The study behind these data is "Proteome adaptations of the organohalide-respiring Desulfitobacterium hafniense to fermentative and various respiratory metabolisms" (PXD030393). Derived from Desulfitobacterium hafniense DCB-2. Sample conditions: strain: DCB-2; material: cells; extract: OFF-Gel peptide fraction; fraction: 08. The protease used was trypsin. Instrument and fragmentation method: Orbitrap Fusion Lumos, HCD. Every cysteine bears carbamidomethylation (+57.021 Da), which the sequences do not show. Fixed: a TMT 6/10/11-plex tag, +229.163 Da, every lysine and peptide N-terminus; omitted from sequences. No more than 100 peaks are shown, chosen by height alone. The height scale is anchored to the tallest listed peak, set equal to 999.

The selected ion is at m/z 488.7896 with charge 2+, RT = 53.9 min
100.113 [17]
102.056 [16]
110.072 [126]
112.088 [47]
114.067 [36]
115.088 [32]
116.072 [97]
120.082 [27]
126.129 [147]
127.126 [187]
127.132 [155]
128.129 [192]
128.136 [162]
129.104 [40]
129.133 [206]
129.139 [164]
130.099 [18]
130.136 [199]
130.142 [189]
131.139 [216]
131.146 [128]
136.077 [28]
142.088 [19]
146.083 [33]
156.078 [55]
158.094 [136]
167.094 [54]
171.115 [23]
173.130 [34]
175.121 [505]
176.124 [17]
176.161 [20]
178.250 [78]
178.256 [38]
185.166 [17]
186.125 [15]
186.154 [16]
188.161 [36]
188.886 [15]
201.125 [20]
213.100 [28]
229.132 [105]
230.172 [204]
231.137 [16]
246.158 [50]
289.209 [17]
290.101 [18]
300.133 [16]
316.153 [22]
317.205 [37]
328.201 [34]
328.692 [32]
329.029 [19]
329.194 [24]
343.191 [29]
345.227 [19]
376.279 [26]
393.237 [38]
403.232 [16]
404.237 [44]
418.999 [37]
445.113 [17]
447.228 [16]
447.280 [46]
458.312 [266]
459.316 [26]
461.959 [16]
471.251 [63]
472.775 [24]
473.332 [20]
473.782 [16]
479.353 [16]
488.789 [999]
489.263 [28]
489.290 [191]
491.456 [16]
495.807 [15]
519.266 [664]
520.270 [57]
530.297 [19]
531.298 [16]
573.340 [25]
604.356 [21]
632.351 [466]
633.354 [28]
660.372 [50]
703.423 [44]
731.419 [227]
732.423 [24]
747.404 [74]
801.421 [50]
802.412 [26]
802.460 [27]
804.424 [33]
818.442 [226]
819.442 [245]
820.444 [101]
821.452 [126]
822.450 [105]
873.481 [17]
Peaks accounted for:
y1+ 175.121
y2+ 246.158
y3+ 345.227
y4+ 458.312
y5+ 573.340
y6+ 660.372
b1+ 317.205
b2+ 404.237
b3+ 519.266
b4+ 632.351
b5+ 731.419
b6+ 802.460
y1-NH3+ 158.094
y2-NH3+ 229.132
y3-NH3+ 328.201
a1+ 289.209
a4+ 604.356
a5+ 703.423
p++ 488.789
internal VA 171.115
internal SDL 316.153
imm R-NH3 112.088
whole tag 230.172
reporter 126.129
reporter 127.126
reporter 127.132
reporter 128.129
reporter 128.136
reporter 129.133
reporter 129.139
reporter 130.136
reporter 130.142
reporter 131.139
reporter 131.146
y1+ isotope 176.124
y4+ isotope 459.316
p++ isotope 489.290
b3+ isotope 520.270
b4+ isotope 633.354
b5+ isotope 732.423
Leading candidate: SSDLVAR [high, 99%]
Elemental formula: C38[13C]4H74N11[15N]O14 | Calculated mass: 975.5552 Da | Share of listed intensity explained: 72% | Protein match: Stage 0 sporulation protein A homolog (Dhaf_1561, B8FP86) | Organism: Desulfitobacterium hafniense | Order not shown by the fragments: none